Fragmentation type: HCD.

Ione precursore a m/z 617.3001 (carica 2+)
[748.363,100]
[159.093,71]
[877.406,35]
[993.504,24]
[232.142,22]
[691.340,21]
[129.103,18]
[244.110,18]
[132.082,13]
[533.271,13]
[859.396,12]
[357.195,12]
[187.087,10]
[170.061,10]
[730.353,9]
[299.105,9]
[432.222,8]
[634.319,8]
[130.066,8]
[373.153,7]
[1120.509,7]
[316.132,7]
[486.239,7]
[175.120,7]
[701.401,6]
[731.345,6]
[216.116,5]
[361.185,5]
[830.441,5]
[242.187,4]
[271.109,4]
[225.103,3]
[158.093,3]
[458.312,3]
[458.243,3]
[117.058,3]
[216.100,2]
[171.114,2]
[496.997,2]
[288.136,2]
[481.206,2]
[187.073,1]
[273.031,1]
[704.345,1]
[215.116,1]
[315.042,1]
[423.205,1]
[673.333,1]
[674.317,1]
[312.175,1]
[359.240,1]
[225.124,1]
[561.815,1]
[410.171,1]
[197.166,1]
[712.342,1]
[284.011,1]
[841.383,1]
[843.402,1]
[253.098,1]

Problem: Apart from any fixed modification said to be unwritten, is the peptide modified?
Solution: No reportable modification.

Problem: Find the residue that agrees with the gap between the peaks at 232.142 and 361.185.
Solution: The spacing of 129.043 matches glutamate (E), whose residue mass is 129.043.

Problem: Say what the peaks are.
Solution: y8 at 748.363; imm(W) at 159.093; y9 at 877.406; y2 at 232.142; y7 at 691.340; int GW at 244.110; y5 at 533.271; y9-H2O at 859.396; b3 at 357.195; y8-H2O at 730.353; y4 at 432.222; y6 at 634.319; int GWE at 373.153; y11 at 1120.509; int WE at 316.132; b4 at 486.239; y1 at 175.120; int GW-CO at 216.116; y3 at 361.185; y1-NH3 at 158.093; a4 at 458.243; int GGT at 216.100; b2 at 171.114; int WE-CO at 288.136; int EG at 187.073; y2-NH3 at 215.116; y7-H2O at 673.333; y7-NH3 at 674.317

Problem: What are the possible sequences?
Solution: LGWEGGTTAEGR
ID confidence: 0.99
Runners-up: n/a

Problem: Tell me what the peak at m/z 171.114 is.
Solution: It is b2 at m/z 171.114: the first 2 residues (LG), charge 1+.

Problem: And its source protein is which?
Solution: Coiled-coil domain-containing protein 107 (CCDC107, Q8WV48), residues 265 to 276.